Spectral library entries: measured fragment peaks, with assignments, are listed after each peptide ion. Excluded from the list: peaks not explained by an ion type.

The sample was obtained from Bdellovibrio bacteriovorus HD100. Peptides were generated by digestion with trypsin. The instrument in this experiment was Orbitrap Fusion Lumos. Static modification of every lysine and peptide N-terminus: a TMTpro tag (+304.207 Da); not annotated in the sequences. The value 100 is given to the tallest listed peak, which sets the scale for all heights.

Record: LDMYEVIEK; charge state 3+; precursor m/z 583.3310
136.075 | 37 = imm(Y)
185.164 | 7 = internal-VI-CO
213.159 | 2 = internal-VI
215.138 | 5 = internal-IE-CO
243.133 | 3 = internal-IE
281.679 | 4 = y2-H2O²⁺
293.112 | 9 = internal-YE
305.214 | 6 = intact tag
390.304 | 3 = a1
418.298 | 9 = b1
451.319 | 67 = y1
533.325 | 50 = b2
562.350 | 13 = y2-H2O
580.362 | 90 = y2
636.372 | 6 = a3
664.365 | 91 = b3
693.446 | 39 = y3
792.513 | 10 = y4
799.434 | 11 = a4
827.428 | 52 = b4
928.475 | 11 = a5
956.470 | 100 = b5
1027.543 | 3 = a6
1055.537 | 20 = b6
Estimated probability: 99%

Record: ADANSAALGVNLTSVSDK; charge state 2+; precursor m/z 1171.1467
305.214 | 19 = intact tag
348.255 | 12 = a1
376.251 | 32 = b1
451.320 | 100 = y1
491.278 | 68 = b2
562.313 | 26 = b3
566.347 | 31 = y2
653.379 | 85 = y3
676.359 | 35 = b4
752.443 | 24 = y4
763.391 | 30 = b5
806.435 | 12 = a6
816.418 | 13 = b6-H2O
834.427 | 50 = b6
839.477 | 50 = y5
877.475 | 12 = a7
887.463 | 6 = b7-H2O
905.463 | 95 = b7
940.524 | 39 = y6
1018.547 | 53 = b8
1053.616 | 15 = y7
1075.572 | 43 = b9
1162.642 | 39 = precursor-NH3²⁺
1167.655 | 36 = y8
1174.640 | 30 = b10
1288.688 | 15 = b11
1323.741 | 37 = y10
1324.747 | 47 = y10+i
1401.776 | 13 = b12
1436.826 | 10 = y11
1437.838 | 15 = y11+i
1485.799 | 6 = b13-NH3
1507.872 | 7 = y12
1578.913 | 8 = y13
1670.897 | 6 = b15-H2O
1890.968 | 7 = b17
Estimated probability: 99%

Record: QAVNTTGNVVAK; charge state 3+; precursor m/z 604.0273
214.119 | 4 = internal-VN
216.098 | 4 = internal-NT
271.140 | 5 = internal-GNV
273.119 | 5 = internal-TGN
305.214 | 21 = intact tag
433.273 | 24 = b1
451.320 | 71 = y1
504.310 | 50 = b2
505.326 | 12 = y2-NH3
522.357 | 100 = y2
575.383 | 7 = a3
621.426 | 71 = y3
689.427 | 3 = a4
717.421 | 39 = b4
720.494 | 5 = y4
800.460 | 6 = b5-H2O
818.469 | 14 = b5
834.541 | 2 = y5
891.554 | 3 = y6
901.507 | 2 = b6-H2O
919.518 | 7 = b6
959.520 | 2 = b7-NH3
976.536 | 6 = b7
1090.579 | 14 = b8
Estimated probability: 99%

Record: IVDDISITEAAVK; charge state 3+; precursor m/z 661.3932
173.128 | 8 = internal-IS-CO
201.123 | 5 = internal-IS
203.102 | 4 = internal-TE-CO
213.086 | 4 = internal-TE-H2O
215.138 | 3 = internal-IT
231.097 | 16 = internal-TE
284.159 | 26 = internal-SIT-H2O
298.138 | 5 = internal-DIS-H2O
302.134 | 10 = internal-TEA
302.169 | 6 = internal-SIT
305.213 | 8 = intact tag
316.149 | 2 = internal-DIS
330.128 | 4 = internal-VDD
373.171 | 3 = internal-TEAA
390.303 | 3 = a1
418.297 | 21 = b1
451.318 | 99 = y1
517.365 | 18 = b2
550.386 | 70 = y2
621.424 | 46 = y3
632.392 | 18 = b3
692.461 | 28 = y4
747.418 | 100 = b4
803.494 | 2 = y5-H2O
821.501 | 11 = y5
832.508 | 4 = a5
860.502 | 52 = b5
919.540 | 2 = a6
922.547 | 8 = y6
929.522 | 68 = b6-H2O
947.533 | 49 = b6
1032.617 | 2 = a7
1042.609 | 8 = b7-H2O
1060.615 | 7 = b7
1143.657 | 3 = b8-H2O
Estimated probability: 99%

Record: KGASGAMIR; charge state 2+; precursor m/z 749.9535
305.215 | 8 = intact tag
540.836 | 28 = b6²⁺
547.302 | 10 = y5
606.357 | 34 = b7²⁺
634.332 | 8 = y6
662.899 | 27 = b8²⁺
737.518 | 21 = b1
740.949 | 21 = precursor-H2O²⁺
741.442 | 100 = precursor-NH3²⁺
762.392 | 33 = y8
952.606 | 4 = b4
1009.627 | 6 = b5
1080.664 | 10 = b6
1211.705 | 19 = b7
Estimated probability: 99%